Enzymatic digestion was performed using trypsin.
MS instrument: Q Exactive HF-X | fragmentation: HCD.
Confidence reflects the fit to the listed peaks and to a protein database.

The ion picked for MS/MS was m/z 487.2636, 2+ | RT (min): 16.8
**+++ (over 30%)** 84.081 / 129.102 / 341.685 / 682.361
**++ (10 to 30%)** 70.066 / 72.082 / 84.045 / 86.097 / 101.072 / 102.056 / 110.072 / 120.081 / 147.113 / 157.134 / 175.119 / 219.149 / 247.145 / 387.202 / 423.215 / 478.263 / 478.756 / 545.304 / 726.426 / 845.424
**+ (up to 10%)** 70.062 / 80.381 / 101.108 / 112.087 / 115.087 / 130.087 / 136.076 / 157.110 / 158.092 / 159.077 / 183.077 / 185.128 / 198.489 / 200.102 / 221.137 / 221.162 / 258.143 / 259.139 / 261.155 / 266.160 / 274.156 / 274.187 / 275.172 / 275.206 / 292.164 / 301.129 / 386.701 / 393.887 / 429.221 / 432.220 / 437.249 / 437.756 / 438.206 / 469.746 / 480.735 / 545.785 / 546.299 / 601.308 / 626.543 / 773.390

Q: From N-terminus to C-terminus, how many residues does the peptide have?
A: Residues: 7.

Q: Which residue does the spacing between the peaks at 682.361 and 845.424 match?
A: The observed gap, 163.063, agrees with the residue mass of tyrosine (Y), 163.063.

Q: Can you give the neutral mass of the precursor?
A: The neutral mass is 972.513 Da, from (m/z − 1.00728) × 2.

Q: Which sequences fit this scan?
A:
- KYHLQER | 99%

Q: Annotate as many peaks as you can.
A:
mz,ion
84.05,immonium E-H2O
84.08,immonium K-NH3
86.10,immonium L/I
101.07,immonium Q
101.11,a(1)
102.06,immonium E
110.07,immonium H
112.09,immonium R-NH3
136.08,immonium Y
157.11,y(1)-H2O
158.09,y(1)-NH3
175.12,y(1)
274.16,b(2)-H2O
292.16,b(2)
341.69,y(5)^2
423.22,y(6)^2
429.22,b(3)
432.22,y(3)
478.26,precursor-H2O^2
478.76,precursor-NH3^2
545.30,y(4)
682.36,y(5)
845.42,y(6)

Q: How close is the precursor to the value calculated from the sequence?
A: Against the calculated m/z of 487.2643, the error is -1.5 ppm.

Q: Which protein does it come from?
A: Choline-phosphate cytidylyltransferase A (PCYT1A, P49585), residues 239 to 245.